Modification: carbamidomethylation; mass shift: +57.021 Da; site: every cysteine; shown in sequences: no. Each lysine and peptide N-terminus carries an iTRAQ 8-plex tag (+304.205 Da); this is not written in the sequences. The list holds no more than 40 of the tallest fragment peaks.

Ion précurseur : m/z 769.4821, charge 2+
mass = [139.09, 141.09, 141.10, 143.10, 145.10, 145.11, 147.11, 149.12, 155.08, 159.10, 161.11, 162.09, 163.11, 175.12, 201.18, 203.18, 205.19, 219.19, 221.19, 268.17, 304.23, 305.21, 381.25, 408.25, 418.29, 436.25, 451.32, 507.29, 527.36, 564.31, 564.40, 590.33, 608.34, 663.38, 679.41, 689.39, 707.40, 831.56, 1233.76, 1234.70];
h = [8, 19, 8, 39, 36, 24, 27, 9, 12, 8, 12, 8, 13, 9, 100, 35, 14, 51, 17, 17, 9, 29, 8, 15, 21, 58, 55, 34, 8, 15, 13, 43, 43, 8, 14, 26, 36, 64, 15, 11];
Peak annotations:
y1	451.32
y2	564.40
y5	831.56
b1	436.25
b2	507.29
b3	608.34
b4	707.40
b3-H2O	590.33
b4-H2O	689.39
a1	408.25
a4	679.41
internal PGL	268.17
internal PGLL	381.25
tag ion	305.21
Proposed peptides:
1) MATVPGLLK | 99%
Formula: C56[13C]14H124N16[15N]2O17S; Theoretical neutral mass: 1536.9523 Da; Mass error: -1.7 ppm; Share of listed intensity explained: 46%; Bond coverage: 6 of 8; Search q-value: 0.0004; Source protein: Myeloid-associated differentiation marker (MYADM, Q96S97); Residues: 169-177; Precursor neutral mass: 1536.950 Da; Residues the ladder does not order: P5-L7

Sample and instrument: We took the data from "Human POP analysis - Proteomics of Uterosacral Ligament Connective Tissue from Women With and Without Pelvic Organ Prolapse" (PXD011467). Sample source (organism): Homo sapiens. Conditions of this sample: material: uterosacral ligament connective tissue. The digesting enzyme was trypsin. The spectra were recorded on Q Exactive.